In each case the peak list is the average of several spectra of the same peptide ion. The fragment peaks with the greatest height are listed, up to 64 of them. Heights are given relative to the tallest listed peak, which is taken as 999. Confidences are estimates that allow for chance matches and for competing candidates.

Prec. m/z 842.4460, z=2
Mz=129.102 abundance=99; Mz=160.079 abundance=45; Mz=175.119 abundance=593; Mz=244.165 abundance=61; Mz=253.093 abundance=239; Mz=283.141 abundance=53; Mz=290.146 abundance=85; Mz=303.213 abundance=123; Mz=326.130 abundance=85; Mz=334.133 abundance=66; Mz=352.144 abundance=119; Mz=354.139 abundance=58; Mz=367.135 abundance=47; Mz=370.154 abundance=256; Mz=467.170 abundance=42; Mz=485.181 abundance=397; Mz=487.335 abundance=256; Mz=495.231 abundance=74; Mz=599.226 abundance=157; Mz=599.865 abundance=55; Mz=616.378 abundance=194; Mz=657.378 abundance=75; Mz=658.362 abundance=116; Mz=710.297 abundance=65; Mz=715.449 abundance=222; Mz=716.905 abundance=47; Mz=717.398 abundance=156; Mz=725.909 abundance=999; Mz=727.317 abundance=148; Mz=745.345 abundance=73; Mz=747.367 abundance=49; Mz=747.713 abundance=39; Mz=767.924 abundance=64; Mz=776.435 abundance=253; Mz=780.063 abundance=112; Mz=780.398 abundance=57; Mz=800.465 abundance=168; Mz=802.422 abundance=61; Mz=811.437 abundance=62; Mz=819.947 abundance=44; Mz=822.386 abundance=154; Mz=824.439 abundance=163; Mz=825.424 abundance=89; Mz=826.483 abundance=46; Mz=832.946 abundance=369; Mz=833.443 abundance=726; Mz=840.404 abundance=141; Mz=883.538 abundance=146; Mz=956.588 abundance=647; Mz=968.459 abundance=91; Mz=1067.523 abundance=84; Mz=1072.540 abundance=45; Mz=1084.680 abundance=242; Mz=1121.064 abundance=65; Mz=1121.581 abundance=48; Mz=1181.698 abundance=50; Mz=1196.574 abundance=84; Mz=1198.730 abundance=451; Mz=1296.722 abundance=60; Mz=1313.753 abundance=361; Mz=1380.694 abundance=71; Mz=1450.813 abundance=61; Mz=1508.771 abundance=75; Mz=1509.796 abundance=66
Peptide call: MTHDN[Deamidated]KLQVEAIKR (98%)
Modified residues: deamidation on N5
Monoisotopic mass: 1682.8774 Da
Matched intensity: 44%
Protein match: Aspartate carbamoyltransferase regulatory chain (pyrI, P0A7F3)
Matched peaks:
Mz=129.102 abundance=99 ann=n/a; Mz=160.079 abundance=45 ann=n/a; Mz=175.119 abundance=593 ann=y1; Mz=244.165 abundance=61 ann=n/a; Mz=253.093 abundance=239 ann=int HD; Mz=283.141 abundance=53 ann=n/a; Mz=290.146 abundance=85 ann=n/a; Mz=303.213 abundance=123 ann=y2; Mz=326.130 abundance=85 ann=n/a; Mz=334.133 abundance=66 ann=n/a; Mz=352.144 abundance=119 ann=b3-H2O; Mz=354.139 abundance=58 ann=int THD; Mz=367.135 abundance=47 ann=n/a; Mz=370.154 abundance=256 ann=b3; Mz=467.170 abundance=42 ann=b4-H2O; Mz=485.181 abundance=397 ann=b4; Mz=487.335 abundance=256 ann=y4; Mz=495.231 abundance=74 ann=n/a; Mz=599.226 abundance=157 ann=n/a; Mz=599.865 abundance=55 ann=n/a; Mz=616.378 abundance=194 ann=y5; Mz=657.378 abundance=75 ann=n/a; Mz=658.362 abundance=116 ann=n/a; Mz=710.297 abundance=65 ann=b6-H2O; Mz=715.449 abundance=222 ann=y6; Mz=716.905 abundance=47 ann=n/a; Mz=717.398 abundance=156 ann=y12-H2O++; Mz=725.909 abundance=999 ann=n/a; Mz=727.317 abundance=148 ann=n/a; Mz=745.345 abundance=73 ann=n/a; Mz=747.367 abundance=49 ann=n/a; Mz=747.713 abundance=39 ann=n/a; Mz=767.924 abundance=64 ann=y13-H2O++; Mz=776.435 abundance=253 ann=n/a; Mz=780.063 abundance=112 ann=n/a; Mz=780.398 abundance=57 ann=n/a; Mz=800.465 abundance=168 ann=n/a; Mz=802.422 abundance=61 ann=n/a; Mz=811.437 abundance=62 ann=n/a; Mz=819.947 abundance=44 ann=n/a; Mz=822.386 abundance=154 ann=n/a; Mz=824.439 abundance=163 ann=n/a; Mz=825.424 abundance=89 ann=n/a; Mz=826.483 abundance=46 ann=y7-NH3; Mz=832.946 abundance=369 ann=n/a; Mz=833.443 abundance=726 ann=precursor-H2O++; Mz=840.404 abundance=141 ann=n/a; Mz=883.538 abundance=146 ann=n/a; Mz=956.588 abundance=647 ann=y8; Mz=968.459 abundance=91 ann=n/a; Mz=1067.523 abundance=84 ann=n/a; Mz=1072.540 abundance=45 ann=n/a; Mz=1084.680 abundance=242 ann=y9; Mz=1121.064 abundance=65 ann=n/a; Mz=1121.581 abundance=48 ann=n/a; Mz=1181.698 abundance=50 ann=y10-H2O; Mz=1196.574 abundance=84 ann=n/a; Mz=1198.730 abundance=451 ann=n/a; Mz=1296.722 abundance=60 ann=y11-H2O; Mz=1313.753 abundance=361 ann=n/a; Mz=1380.694 abundance=71 ann=n/a; Mz=1450.813 abundance=61 ann=n/a; Mz=1508.771 abundance=75 ann=n/a; Mz=1509.796 abundance=66 ann=n/a

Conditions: Organism of origin: Escherichia coli. Dissociation method: HCD.